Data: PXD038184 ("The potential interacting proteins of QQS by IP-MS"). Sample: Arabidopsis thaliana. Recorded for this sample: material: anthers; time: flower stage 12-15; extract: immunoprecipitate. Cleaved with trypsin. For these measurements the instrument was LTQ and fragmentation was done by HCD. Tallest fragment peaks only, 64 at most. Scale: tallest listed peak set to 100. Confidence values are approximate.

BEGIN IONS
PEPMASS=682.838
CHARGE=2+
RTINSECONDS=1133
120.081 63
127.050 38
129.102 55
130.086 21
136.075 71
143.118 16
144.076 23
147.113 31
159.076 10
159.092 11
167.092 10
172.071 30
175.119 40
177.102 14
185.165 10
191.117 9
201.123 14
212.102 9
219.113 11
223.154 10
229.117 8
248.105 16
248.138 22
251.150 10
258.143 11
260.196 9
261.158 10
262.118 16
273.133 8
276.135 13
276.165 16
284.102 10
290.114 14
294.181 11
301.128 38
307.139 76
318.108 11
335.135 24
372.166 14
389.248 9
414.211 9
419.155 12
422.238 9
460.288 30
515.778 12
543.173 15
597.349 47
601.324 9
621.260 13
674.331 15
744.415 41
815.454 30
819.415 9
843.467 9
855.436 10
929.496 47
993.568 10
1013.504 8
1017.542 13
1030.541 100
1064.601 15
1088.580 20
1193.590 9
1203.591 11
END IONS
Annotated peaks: 120.081 is imm. F, 136.075 is imm. Y, 144.076 is a1, 172.071 is b1, 175.119 is y1, 191.117 is internal AF-CO, 219.113 is internal AF, 276.165 is y2, 307.139 is a2, 318.108 is b2-NH3, 335.135 is b2, 389.248 is y3, 419.155 is b3-NH3, 460.288 is y4, 515.778 is y9²⁺, 597.349 is y5, 621.260 is b5, 674.331 is parent-NH3²⁺, 744.415 is y6, 815.454 is y7, 929.496 is y8, 1013.504 is y9-NH3, 1030.541 is y9, 1193.590 is y10
Assignment: [Carbamidomethyl]-NYTNAFHALTR, probable
PTMs: carbamidomethylation on the N-terminus; Calculated mass: 1363.6633 Da; Share of listed intensity explained: 56%; Backbone bonds with an ion: 10 of 10; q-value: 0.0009